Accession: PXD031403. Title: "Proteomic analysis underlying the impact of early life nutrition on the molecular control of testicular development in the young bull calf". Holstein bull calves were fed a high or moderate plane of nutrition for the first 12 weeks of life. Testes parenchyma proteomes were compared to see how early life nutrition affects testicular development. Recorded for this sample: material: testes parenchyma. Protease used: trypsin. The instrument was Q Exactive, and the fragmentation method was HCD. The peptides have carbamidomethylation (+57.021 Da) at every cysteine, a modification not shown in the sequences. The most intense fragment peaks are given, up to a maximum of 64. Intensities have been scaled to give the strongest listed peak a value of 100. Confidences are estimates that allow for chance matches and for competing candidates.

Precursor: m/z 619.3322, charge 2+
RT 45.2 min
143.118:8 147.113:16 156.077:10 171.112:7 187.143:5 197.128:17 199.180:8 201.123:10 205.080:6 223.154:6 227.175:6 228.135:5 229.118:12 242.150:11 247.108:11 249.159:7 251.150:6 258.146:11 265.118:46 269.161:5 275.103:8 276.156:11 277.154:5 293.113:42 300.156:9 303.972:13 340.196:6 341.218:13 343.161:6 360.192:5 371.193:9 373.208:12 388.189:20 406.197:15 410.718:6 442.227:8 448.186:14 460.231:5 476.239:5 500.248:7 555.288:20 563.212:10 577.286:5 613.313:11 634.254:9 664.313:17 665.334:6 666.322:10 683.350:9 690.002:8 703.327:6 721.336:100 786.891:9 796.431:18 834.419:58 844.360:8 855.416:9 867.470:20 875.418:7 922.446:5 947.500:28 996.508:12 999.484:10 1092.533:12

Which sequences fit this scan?
AAVEALQSQALH, probability 99%

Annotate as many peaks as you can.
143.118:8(n/a) 147.113:16(n/a) 156.077:10(y1) 171.112:7(n/a) 187.143:5(n/a) 197.128:17(n/a) 199.180:8(n/a) 201.123:10(n/a) 205.080:6(n/a) 223.154:6(n/a) 227.175:6(n/a) 228.135:5(n/a) 229.118:12(n/a) 242.150:11(b3) 247.108:11(n/a) 249.159:7(n/a) 251.150:6(y2-H2O) 258.146:11(n/a) 265.118:46(n/a) 269.161:5(y2) 275.103:8(n/a) 276.156:11(n/a) 277.154:5(n/a) 293.113:42(n/a) 300.156:9(n/a) 303.972:13(n/a) 340.196:6(y3) 341.218:13(n/a) 343.161:6(n/a) 360.192:5(n/a) 371.193:9(b4) 373.208:12(n/a) 388.189:20(n/a) 406.197:15(n/a) 410.718:6(n/a) 442.227:8(b5) 448.186:14(n/a) 460.231:5(n/a) 476.239:5(n/a) 500.248:7(n/a) 555.288:20(y5) 563.212:10(n/a) 577.286:5(n/a) 613.313:11(n/a) 634.254:9(n/a) 664.313:17(n/a) 665.334:6(y6-H2O) 666.322:10(y6-NH3) 683.350:9(y6) 690.002:8(n/a) 703.327:6(n/a) 721.336:100(n/a) 786.891:9(n/a) 796.431:18(y7) 834.419:58(n/a) 844.360:8(n/a) 855.416:9(n/a) 867.470:20(y8) 875.418:7(n/a) 922.446:5(n/a) 947.500:28(n/a) 996.508:12(y9) 999.484:10(n/a) 1092.533:12(n/a)

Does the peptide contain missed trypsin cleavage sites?
Missed sites: 0.

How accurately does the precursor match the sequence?
Calculated m/z 619.3304 implies an error of +2.9 ppm.